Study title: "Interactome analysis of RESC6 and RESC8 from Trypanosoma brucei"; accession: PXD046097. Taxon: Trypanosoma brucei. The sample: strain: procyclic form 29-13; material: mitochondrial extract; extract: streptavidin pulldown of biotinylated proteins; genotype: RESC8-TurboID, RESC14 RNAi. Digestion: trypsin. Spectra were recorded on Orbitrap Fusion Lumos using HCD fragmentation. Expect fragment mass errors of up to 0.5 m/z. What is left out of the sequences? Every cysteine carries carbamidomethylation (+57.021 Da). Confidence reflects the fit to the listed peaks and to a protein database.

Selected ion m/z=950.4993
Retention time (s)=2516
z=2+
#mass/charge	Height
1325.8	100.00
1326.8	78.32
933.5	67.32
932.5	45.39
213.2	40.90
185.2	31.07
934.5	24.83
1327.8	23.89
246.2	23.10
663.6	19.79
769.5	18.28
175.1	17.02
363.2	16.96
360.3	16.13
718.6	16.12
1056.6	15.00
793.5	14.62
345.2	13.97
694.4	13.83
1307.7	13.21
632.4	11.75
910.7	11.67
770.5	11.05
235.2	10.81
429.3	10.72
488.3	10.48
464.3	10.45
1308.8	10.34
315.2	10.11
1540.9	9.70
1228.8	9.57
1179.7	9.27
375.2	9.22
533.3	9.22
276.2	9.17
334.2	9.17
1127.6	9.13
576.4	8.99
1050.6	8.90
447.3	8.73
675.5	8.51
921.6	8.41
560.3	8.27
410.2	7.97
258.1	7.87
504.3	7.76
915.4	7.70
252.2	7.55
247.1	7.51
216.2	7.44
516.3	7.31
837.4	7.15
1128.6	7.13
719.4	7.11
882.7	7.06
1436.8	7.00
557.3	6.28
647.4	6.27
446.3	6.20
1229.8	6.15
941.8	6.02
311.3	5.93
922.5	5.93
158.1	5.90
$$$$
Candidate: IVFSQPTASSLHVQEEK
Estimated probability: 99%
Lower-ranked matches: none in contention
Modifications: none
Elemental formula: C84H134N22O28
Error: +5.4 ppm
Share of listed intensity explained: 51%
Backbone bonds with an ion: 12 of 16
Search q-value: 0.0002
Protein match: Uncharacterized protein (Tb11.01.2310, Q383M5)
Observed mass: 1898.984 Da
Residues whose order the peaks leave open: I1-V2, Q14-E15, E16-K17
Peak annotations: a2 = 185.2, b2 = 213.2, y2-H2O = 258.1, y2 = 276.2, b3 = 360.3, b4-H2O = 429.3, b4 = 447.3, y4-NH3 = 516.3, y4 = 533.3, b5-H2O = 557.3, y5 = 632.4, y12^2 = 663.6, y13-H2O^2 = 718.6, y6 = 769.5, y6 M+1 = 770.5, y7 = 882.7, precursor-H2O^2 = 941.8, y9 = 1056.6, y10 = 1127.6, y10 M+1 = 1128.6, y11 = 1228.8, y11 M+1 = 1229.8, y12-H2O = 1307.7, y12-H2O M+1 = 1308.8, y12 = 1325.8, y12 M+1 = 1326.8, y13-NH3 = 1436.8, y14 = 1540.9